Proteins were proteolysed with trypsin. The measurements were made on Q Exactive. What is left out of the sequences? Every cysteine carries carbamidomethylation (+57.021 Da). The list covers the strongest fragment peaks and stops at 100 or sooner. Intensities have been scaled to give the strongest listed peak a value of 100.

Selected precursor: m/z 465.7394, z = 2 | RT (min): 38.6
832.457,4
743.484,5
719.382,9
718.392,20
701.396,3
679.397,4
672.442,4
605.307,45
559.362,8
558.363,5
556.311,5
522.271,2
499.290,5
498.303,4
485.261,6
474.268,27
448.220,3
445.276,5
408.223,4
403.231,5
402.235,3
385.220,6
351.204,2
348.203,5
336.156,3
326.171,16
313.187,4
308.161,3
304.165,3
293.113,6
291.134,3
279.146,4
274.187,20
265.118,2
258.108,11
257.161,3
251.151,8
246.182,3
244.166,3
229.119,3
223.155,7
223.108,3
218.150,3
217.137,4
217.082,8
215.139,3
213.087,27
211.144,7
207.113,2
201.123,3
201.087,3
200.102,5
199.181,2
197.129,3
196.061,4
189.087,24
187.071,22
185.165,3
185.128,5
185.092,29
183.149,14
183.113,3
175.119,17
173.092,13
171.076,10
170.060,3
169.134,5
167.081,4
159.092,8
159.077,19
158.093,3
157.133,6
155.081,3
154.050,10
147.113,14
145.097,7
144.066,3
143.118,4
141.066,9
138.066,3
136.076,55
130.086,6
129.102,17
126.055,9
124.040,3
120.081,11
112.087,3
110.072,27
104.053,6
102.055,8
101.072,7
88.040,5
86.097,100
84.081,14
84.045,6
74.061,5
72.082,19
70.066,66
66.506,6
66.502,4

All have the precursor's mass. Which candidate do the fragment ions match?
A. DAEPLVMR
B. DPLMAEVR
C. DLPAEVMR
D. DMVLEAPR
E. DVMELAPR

Option B, DPLMAEVR. In terms of matched b and y ions, the counts are 3 for A, 9 for B, 5 for C, 2 for D and 2 for E.

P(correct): 0.99
Peak assignments: 70.066 imm(P) | 72.082 imm(V) | 84.045 imm(E-H2O) | 86.097 imm(L/I) | 88.040 a1 | 102.055 imm(E) | 104.053 imm(M) | 112.087 imm(R-NH3) | 158.093 y1-NH3 | 173.092 int AE-CO | 175.119 y1 | 183.149 int PL-CO | 185.092 a2 | 201.087 int AE | 201.123 int EV-CO | 211.144 int PL | 213.087 b2 | 229.119 int EV | 257.161 y2-NH3 | 274.187 y2 | 308.161 b3-H2O | 326.171 b3 | 385.220 y3-H2O | 403.231 y3 | 408.223 y7++ | 474.268 y4 | 605.307 y5 | 718.392 y6
Likely co-fragmented peptide: SEPIHLYGPPSAK [z=3] - 147.113 y1 | 217.082 b2 | 218.150 y2 | 402.235 y4 | 499.290 y5 | 556.311 y6 | 832.457 y8